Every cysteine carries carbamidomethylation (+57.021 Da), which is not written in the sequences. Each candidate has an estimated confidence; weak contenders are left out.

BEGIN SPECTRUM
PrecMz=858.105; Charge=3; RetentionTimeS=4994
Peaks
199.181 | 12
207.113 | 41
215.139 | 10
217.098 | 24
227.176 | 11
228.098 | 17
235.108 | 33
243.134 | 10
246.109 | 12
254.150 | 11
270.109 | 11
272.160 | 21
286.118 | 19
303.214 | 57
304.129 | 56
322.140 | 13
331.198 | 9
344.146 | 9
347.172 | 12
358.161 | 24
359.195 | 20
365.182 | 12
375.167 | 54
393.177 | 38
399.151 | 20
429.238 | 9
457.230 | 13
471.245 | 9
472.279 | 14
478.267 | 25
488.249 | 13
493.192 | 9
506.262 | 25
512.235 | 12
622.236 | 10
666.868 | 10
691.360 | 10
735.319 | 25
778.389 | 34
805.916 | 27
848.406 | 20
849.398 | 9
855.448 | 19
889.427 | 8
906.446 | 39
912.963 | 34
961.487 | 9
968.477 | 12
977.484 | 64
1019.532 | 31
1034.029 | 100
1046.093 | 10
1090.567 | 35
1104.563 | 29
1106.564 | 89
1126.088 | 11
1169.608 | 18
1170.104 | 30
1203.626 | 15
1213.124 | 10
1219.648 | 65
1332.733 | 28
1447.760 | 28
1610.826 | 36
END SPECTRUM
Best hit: FSSAIIEDVYDILSLQSCLDKR
Certainty: 99%
Source protein: Argininosuccinate lyase (argH, Q7MYD9); Species: Photorhabdus laumondii; Neutral mass: 2571.293 Da
Labelled peaks: 303.214 = y2, 691.360 = y5, 778.389 = y6, 906.446 = y7, 1019.532 = y8, 1106.564 = y9, 1219.648 = y10, 1332.733 = y11, 666.868 = y11(2+), 1447.760 = y12, 1610.826 = y13, 805.916 = y13(2+), 855.448 = y14(2+), 912.963 = y15(2+), 977.484 = y16(2+), 1034.029 = y17(2+), 1090.567 = y18(2+), 1126.088 = y19(2+), 1169.608 = y20(2+), 1213.124 = y21(2+), 235.108 = b2, 322.140 = b3, 393.177 = b4, 506.262 = b5, 889.427 = y7-NH3, 968.477 = y16-H2O(2+), 217.098 = b2-H2O, 304.129 = b3-H2O, 375.167 = b4-H2O, 488.249 = b5-H2O, 207.113 = a2, 365.182 = a4, 478.267 = a5, 199.181 = II-CO internal, 215.139 = IE-CO internal, 227.176 = II internal, 228.098 = SSA-H2O internal, 243.134 = IE internal, 246.109 = SSA internal, 254.150 = SAI-H2O internal, 272.160 = SAI internal, 344.146 = EDV internal, 358.161 = IED internal, 359.195 = SSAI internal, 429.238 = DILS internal, 457.230 = IEDV internal, 471.245 = IIED internal, 493.192 = DVYD internal, 1170.104 = y20(2+) 13C

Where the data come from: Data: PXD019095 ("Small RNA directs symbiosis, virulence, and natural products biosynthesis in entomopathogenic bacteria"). Derived from Photorhabdus laumondii. Cell pellets lysed in deoxycholate buffer, reduced with TCEP, alkylated with chloroacetamide, trypsin digested, desalted on C18 spin columns; nanoLC C18 30 min gradient on Q Exactive Plus, label-free quantification. The proteins had been digested by trypsin.